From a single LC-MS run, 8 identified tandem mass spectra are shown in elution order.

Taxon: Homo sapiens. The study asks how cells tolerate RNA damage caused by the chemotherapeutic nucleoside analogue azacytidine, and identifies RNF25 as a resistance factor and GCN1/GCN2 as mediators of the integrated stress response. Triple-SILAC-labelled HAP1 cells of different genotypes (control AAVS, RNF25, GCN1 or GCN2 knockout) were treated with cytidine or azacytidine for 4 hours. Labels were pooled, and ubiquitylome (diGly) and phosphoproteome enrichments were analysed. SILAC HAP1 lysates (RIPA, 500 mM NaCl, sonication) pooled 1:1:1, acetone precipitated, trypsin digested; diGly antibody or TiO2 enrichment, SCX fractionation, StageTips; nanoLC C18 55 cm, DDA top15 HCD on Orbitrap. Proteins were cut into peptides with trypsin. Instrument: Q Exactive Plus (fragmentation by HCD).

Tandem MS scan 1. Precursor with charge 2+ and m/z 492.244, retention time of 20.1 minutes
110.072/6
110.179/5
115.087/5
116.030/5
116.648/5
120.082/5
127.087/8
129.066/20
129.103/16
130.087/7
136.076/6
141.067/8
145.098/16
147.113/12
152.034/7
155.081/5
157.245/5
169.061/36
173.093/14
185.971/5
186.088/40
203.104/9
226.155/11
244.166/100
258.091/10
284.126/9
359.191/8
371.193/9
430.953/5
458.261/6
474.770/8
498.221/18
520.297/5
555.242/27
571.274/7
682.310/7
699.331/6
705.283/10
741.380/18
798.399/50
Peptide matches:
1) GQGPGEVDPK (0.95)
Peaks accounted for:
  127.087 internal GP-CO
  129.103 y1-H2O
  130.087 y1-NH3
  147.113 y1
  155.081 internal GP
  169.061 b2-NH3
  186.088 b2
  226.155 y2-H2O
  244.166 y2
  284.126 internal PGE
  359.191 y3
  371.193 y7++
  458.261 y4
  498.221 internal PGEVD
  741.380 y7
  798.399 y8

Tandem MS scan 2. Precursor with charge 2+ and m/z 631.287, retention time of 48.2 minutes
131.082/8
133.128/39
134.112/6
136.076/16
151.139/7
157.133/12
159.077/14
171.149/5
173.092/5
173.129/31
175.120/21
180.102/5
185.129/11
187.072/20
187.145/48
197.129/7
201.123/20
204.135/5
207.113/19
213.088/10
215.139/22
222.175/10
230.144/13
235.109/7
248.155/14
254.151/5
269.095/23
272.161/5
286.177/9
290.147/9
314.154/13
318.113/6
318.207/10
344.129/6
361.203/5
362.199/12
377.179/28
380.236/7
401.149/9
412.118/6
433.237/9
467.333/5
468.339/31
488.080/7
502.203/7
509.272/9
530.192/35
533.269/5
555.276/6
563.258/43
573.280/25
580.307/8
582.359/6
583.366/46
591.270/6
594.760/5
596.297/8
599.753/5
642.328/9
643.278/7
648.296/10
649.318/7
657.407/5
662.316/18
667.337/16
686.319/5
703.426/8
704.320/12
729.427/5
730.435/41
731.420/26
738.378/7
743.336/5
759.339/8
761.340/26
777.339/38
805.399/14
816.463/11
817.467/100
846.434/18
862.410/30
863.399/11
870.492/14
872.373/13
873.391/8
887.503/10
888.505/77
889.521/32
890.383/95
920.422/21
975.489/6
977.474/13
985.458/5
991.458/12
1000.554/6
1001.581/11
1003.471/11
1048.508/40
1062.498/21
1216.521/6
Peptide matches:
1) C[+125.0477]IDK[+114.0429]WSDR (0.90)
Peaks accounted for:
  175.120 y1
  290.147 y2
  314.154 a2
  377.179 y3
  563.258 y4
  805.399 y5
  920.422 y6

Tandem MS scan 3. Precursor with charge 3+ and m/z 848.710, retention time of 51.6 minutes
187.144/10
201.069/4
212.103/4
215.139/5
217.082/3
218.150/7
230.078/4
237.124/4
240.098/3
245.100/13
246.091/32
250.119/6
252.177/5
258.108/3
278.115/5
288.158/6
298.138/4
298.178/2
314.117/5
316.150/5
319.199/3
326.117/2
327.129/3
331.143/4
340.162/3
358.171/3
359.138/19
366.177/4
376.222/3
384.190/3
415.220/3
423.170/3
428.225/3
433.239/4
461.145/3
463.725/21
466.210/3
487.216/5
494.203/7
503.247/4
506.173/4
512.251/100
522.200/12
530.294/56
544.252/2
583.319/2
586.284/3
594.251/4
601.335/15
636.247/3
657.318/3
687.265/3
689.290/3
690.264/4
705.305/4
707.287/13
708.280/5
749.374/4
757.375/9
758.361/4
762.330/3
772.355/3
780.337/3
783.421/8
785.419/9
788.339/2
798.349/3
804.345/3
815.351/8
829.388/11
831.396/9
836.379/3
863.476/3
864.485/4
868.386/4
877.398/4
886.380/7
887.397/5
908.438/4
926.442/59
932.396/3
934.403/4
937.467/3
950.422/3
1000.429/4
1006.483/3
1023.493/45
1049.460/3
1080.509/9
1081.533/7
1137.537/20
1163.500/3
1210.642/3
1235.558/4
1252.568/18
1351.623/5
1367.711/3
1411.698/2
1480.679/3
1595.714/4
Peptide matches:
1) [+42.0106]-AMNYNAK[+114.0429]DEVDGGPPC[+125.0477]APGGTAK (0.90)
Peaks accounted for:
  212.103 internal GGP
  218.150 y2
  230.078 internal DGG
  245.100 b2
  246.091 internal MN
  250.119 internal NY-CO
  278.115 internal NY
  319.199 y3
  326.117 internal PC[+125.0477]
  327.129 internal DGGP
  331.143 a3
  358.171 internal K[+114.0429]D
  359.138 b3
  376.222 y4
  384.190 internal PGGTA
  423.170 internal PPC[+125.0477]
  428.225 internal NAK[+114.0429]
  433.239 y5
  463.725 y9++
  466.210 b7-H2O++
  487.216 internal K[+114.0429]DE
  503.247 y10-H2O++
  512.251 y10++
  522.200 b4
  530.294 y6
  583.319 y7-H2O
  586.284 internal K[+114.0429]DEV
  601.335 y7
  636.247 b5
  690.264 b6-NH3
  707.287 b6
  798.349 y16++
  829.388 y8
  908.438 y9-H2O
  926.442 y9
  932.396 b7-NH3
  1006.483 y10-NH3
  1023.493 y10
  1080.509 y11
  1137.537 y12
  1235.558 y13-NH3
  1252.568 y13
  1351.623 y14
  1480.679 y15
  1595.714 y16

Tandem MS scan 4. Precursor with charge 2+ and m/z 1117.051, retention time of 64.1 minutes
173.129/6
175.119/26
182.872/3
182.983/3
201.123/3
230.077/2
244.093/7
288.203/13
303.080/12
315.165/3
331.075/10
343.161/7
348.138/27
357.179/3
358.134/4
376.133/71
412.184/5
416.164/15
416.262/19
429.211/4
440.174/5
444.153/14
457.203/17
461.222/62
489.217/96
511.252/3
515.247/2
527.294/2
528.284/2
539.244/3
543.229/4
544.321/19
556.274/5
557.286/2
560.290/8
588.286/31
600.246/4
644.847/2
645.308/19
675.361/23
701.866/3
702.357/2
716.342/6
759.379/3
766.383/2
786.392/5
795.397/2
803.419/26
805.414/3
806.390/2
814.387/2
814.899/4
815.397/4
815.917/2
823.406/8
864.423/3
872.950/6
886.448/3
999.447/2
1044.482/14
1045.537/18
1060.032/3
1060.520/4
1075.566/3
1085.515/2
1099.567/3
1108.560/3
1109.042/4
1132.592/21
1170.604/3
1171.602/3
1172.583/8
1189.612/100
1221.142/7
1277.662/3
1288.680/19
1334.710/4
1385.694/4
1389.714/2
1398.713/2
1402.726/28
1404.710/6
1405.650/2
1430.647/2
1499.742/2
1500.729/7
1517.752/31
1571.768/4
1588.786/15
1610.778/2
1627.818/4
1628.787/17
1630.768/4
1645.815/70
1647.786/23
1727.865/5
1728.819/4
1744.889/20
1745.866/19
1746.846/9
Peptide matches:
1) C[+125.0477]FIVGADNVGSK[+114.0429]QMQQIR (0.90)
Peaks accounted for:
  175.119 y1
  230.077 internal DN
  244.093 internal GAD
  288.203 y2
  343.161 internal VGAD
  348.138 a2
  358.134 internal GADN
  376.133 b2
  416.262 y3
  461.222 a3
  489.217 b3
  527.294 y4-NH3
  544.321 y4
  560.290 a4
  588.286 b4
  644.847 y10++
  645.308 b5
  675.361 y5
  701.866 y11++
  716.342 b6
  759.379 y12++
  786.392 y6-NH3
  803.419 y6
  814.899 y14-NH3++
  815.397 y14-NH3++ isotope
  823.406 y14++
  864.423 y15-NH3++
  872.950 y15++
  1044.482 b9
  1132.592 y8
  1171.602 y9-H2O
  1172.583 y9-NH3
  1189.612 y9
  1288.680 y10
  1385.694 y11-NH3
  1402.726 y11
  1499.742 y12-H2O
  1500.729 y12-NH3
  1517.752 y12
  1571.768 y13-NH3
  1588.786 y13
  1628.787 y14-NH3
  1645.815 y14
  1727.865 y15-NH3
  1744.889 y15

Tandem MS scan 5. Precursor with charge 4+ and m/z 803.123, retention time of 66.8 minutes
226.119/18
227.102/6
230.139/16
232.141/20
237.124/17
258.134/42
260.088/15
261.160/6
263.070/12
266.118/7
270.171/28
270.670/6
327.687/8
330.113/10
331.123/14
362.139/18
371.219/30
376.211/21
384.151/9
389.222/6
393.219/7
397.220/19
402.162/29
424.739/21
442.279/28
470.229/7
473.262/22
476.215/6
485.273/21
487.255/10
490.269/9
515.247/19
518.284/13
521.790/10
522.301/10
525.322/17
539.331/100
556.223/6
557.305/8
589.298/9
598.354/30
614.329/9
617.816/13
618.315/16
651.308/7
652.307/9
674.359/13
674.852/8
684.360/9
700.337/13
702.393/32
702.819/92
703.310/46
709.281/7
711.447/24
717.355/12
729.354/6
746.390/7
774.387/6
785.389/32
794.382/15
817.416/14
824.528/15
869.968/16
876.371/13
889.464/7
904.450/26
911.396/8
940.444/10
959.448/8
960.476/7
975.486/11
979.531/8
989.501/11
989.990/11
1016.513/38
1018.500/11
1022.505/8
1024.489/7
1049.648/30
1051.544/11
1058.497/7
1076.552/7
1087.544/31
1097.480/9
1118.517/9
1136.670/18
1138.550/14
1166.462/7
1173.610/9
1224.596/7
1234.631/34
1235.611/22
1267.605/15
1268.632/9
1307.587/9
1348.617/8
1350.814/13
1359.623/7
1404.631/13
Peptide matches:
1) SGDAAIVDM[+15.9949]VPGK[+114.0429]PM[+15.9949]C[+125.0477]VESFSDYPPLGR (0.90)
Peaks accounted for:
  232.141 y2
  260.088 b3
  270.171 y5++
  331.123 b4
  362.139 internal VDM[+15.9949]
  384.151 b5-H2O
  397.220 internal PGK[+114.0429]
  402.162 b5
  442.279 y4
  487.255 a6
  515.247 b6
  522.301 y5-NH3
  539.331 y5
  702.393 y6
  729.354 b8
  817.416 y7
  876.371 b9
  904.450 y8
  911.396 y15-NH3++
  1138.550 y10
  1267.605 y11
  1404.631 y23++

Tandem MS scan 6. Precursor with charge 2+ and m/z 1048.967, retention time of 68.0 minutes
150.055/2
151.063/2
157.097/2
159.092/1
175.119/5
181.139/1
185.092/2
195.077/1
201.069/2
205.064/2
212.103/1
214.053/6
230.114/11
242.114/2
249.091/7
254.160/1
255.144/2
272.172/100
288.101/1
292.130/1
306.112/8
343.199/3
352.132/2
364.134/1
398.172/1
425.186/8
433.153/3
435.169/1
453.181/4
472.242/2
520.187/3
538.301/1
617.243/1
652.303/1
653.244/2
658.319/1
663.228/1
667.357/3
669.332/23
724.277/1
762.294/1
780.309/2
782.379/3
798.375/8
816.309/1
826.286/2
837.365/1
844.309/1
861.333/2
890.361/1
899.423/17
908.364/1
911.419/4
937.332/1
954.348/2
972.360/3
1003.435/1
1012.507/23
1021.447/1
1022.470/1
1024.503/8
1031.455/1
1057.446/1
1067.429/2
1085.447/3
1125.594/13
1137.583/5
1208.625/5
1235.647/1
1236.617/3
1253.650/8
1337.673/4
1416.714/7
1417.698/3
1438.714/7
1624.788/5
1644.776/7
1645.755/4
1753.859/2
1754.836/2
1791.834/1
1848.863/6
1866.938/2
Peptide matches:
1) TM[+15.9949]GFC[+125.0477]YQILTEPNADPR (0.90)
Peaks accounted for:
  175.119 y1
  185.092 b2-CH4SO
  205.064 internal M[+15.9949]G
  212.103 internal PN
  242.114 b3-CH4SO
  249.091 b2
  254.160 y2-H2O
  255.144 y2-NH3
  272.172 y2
  288.101 b3-H2O
  292.130 internal YQ
  306.112 b3
  352.132 internal M[+15.9949]GF
  425.186 a4
  433.153 internal GFC[+125.0477]
  435.169 b4-H2O
  453.181 b4
  520.187 internal C[+125.0477]YQ
  617.243 b5-CH4SO
  652.303 y6-NH3
  663.228 b5-H2O
  669.332 y6
  780.309 b6-CH4SO
  798.375 y7
  816.309 a6
  826.286 b6-H2O
  844.309 b6
  899.423 y8
  908.364 b7-CH4SO
  954.348 b7-H2O
  972.360 b7
  1012.507 y9
  1021.447 b8-CH4SO
  1057.446 a8
  1067.429 b8-H2O
  1085.447 b8
  1125.594 y10
  1235.647 y11-H2O
  1236.617 y11-NH3
  1253.650 y11
  1416.714 y12
  1644.776 y13
  1791.834 y14
  1848.863 y15

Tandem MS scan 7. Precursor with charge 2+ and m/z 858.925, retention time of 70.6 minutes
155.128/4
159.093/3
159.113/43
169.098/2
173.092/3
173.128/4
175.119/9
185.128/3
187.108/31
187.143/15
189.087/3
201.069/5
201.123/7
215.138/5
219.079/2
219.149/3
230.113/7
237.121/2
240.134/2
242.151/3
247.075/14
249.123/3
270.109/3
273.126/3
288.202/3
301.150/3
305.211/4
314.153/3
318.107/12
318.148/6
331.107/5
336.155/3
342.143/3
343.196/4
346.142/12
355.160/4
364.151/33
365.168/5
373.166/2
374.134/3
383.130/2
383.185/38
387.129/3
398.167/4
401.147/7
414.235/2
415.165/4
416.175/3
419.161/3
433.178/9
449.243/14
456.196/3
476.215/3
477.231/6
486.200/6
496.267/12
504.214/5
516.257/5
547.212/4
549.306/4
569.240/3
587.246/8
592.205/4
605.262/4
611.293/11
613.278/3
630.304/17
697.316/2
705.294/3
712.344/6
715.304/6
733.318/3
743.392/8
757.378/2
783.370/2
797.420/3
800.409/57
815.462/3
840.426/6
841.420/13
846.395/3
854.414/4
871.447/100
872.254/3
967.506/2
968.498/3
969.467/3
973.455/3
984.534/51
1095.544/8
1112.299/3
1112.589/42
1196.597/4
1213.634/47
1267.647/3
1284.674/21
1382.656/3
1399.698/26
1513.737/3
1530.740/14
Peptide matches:
1) SVMDATQIAGLNC[+125.0477]LR (0.90)
Peaks accounted for:
  159.113 a2
  169.098 b2-H2O
  173.092 internal AT
  175.119 y1
  185.128 internal IA
  187.108 b2
  219.079 internal MD-CO
  230.113 internal TQ
  242.151 internal QI
  247.075 internal MD
  288.202 y2
  301.150 internal ATQ
  318.148 b3
  343.196 internal TQI
  346.142 internal VMD
  414.235 internal ATQI
  415.165 b4-H2O
  416.175 internal DATQ
  419.161 internal MDAT
  433.178 b4
  476.215 a5
  486.200 b5-H2O
  504.214 b5
  516.257 y3
  587.246 b6-H2O
  605.262 b6
  613.278 y4-NH3
  630.304 y4
  715.304 b7-H2O
  733.318 b7
  743.392 y5
  800.409 y6
  846.395 b8
  854.414 y7-NH3
  871.447 y7
  967.506 y8-NH3
  984.534 y8
  1112.589 y9
  1196.597 y10-NH3
  1213.634 y10
  1267.647 y11-NH3
  1284.674 y11
  1382.656 y12-NH3
  1399.698 y12
  1530.740 y13

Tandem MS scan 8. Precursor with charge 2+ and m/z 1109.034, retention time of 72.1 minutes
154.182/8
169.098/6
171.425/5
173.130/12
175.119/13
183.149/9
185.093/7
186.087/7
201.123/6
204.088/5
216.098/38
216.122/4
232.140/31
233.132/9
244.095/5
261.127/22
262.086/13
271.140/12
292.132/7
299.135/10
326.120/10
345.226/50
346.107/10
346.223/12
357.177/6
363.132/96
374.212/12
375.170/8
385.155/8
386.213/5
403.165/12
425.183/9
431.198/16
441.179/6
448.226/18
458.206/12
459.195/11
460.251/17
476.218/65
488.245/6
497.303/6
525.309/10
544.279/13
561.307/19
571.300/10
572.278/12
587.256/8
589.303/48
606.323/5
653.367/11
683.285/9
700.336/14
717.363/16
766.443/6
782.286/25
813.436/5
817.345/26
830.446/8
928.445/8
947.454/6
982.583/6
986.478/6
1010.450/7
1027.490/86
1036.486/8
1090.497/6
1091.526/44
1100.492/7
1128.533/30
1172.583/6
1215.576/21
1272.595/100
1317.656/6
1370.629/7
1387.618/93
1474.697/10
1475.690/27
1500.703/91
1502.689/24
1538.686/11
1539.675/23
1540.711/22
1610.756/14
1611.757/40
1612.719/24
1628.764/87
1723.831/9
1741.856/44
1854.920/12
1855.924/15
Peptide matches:
1) TNM[+15.9949]LLQLDGSTPIC[+125.0477]EDIGR (0.90)
Peaks accounted for:
  175.119 y1
  216.098 b2
  232.140 y2
  233.132 internal M[+15.9949]L-CO
  261.127 internal M[+15.9949]L
  262.086 internal NM[+15.9949]
  299.135 b3-CH4SO
  345.226 y3
  346.107 b3-NH3
  357.177 internal QLD
  363.132 b3
  374.212 internal M[+15.9949]LL
  375.170 internal NM[+15.9949]L
  448.226 a4
  458.206 b4-H2O
  459.195 b4-NH3
  460.251 y4
  476.218 b4
  561.307 a5
  571.300 b5-H2O
  572.278 b5-NH3
  589.303 b5
  653.367 b6-CH4SO
  700.336 b6-NH3
  717.363 b6
  766.443 b7-CH4SO
  817.345 y6
  830.446 b7
  928.445 b8-NH3
  1010.450 y8-NH3
  1027.490 y8
  1128.533 y9
  1215.576 y10
  1272.595 y11
  1387.618 y12
  1500.703 y13
  1610.756 b14-H2O
  1611.757 b14-NH3
  1628.764 b14
  1723.831 y15-H2O
  1741.856 y15
  1854.920 y16
  1855.924 y16 isotope